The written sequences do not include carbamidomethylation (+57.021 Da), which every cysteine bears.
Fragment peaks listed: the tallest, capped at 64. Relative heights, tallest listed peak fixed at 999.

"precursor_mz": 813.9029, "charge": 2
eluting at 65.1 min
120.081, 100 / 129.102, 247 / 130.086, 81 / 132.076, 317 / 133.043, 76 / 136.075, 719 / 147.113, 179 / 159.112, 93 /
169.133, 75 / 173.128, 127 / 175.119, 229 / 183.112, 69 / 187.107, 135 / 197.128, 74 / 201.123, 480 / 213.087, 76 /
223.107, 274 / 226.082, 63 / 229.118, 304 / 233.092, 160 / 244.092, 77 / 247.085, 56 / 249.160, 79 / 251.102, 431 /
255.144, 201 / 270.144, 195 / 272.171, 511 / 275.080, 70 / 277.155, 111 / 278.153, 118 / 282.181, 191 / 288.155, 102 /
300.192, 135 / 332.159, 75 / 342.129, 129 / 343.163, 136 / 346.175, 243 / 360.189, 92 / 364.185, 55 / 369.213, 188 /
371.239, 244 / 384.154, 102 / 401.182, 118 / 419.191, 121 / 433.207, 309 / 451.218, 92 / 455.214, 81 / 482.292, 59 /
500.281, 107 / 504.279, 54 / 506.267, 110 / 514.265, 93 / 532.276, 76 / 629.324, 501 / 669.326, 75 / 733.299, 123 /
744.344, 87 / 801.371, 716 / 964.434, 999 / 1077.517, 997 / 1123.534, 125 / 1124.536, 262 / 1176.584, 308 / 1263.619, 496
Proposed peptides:
1. YSISVLYGDEEVPR 0.99
Modified residues: none | Elemental formula: C73H111N17O25 | Bonds covered: 12 of 13 | Protein: Filamin-A (FLNA, P21333) | Residues: 1519-1532 | Species: Homo sapiens | Stretches of unproven order: Y1-S2
Fragment ions:
120.081, 100 unassigned / 129.102, 247 unassigned / 130.086, 81 unassigned / 132.076, 317 unassigned / 133.043, 76 unassigned / 136.075, 719 imm(Y) / 147.113, 179 unassigned / 159.112, 93 SV-CO internal /
169.133, 75 VP-CO internal / 173.128, 127 SI-CO internal / 175.119, 229 y1 / 183.112, 69 SI-H2O internal / 187.107, 135 SV internal / 197.128, 74 VP internal / 201.123, 480 SI internal / 213.087, 76 unassigned /
223.107, 274 a2 / 226.082, 63 unassigned / 229.118, 304 EV internal / 233.092, 160 b2-H2O / 244.092, 77 unassigned / 247.085, 56 unassigned / 249.160, 79 LY-CO internal / 251.102, 431 b2 /
255.144, 201 y2-NH3 / 270.144, 195 SIS-H2O internal / 272.171, 511 y2 / 275.080, 70 unassigned / 277.155, 111 LY internal / 278.153, 118 unassigned / 282.181, 191 ISV-H2O internal / 288.155, 102 SIS internal /
300.192, 135 ISV internal / 332.159, 75 unassigned / 342.129, 129 unassigned / 343.163, 136 unassigned / 346.175, 243 b3-H2O / 360.189, 92 unassigned / 364.185, 55 b3 / 369.213, 188 unassigned /
371.239, 244 y3 / 384.154, 102 unassigned / 401.182, 118 unassigned / 419.191, 121 unassigned / 433.207, 309 b4-H2O / 451.218, 92 b4 / 455.214, 81 EEVP internal / 482.292, 59 unassigned /
500.281, 107 y4 / 504.279, 54 unassigned / 506.267, 110 unassigned / 514.265, 93 unassigned / 532.276, 76 b5-H2O / 629.324, 501 y5 / 669.326, 75 unassigned / 733.299, 123 unassigned /
744.344, 87 y6 / 801.371, 716 y7 / 964.434, 999 y8 / 1077.517, 997 y9 / 1123.534, 125 unassigned / 1124.536, 262 unassigned / 1176.584, 308 y10 / 1263.619, 496 y11

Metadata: The analysed material came from Homo sapiens. Recorded for this sample: clinical group: rheumatoid arthritis; material: CD4+ T cells; treatment: tocilizumab; time: 4 months; method: LC-MS/MS Q Exactive. Note that fragmentation was by HCD.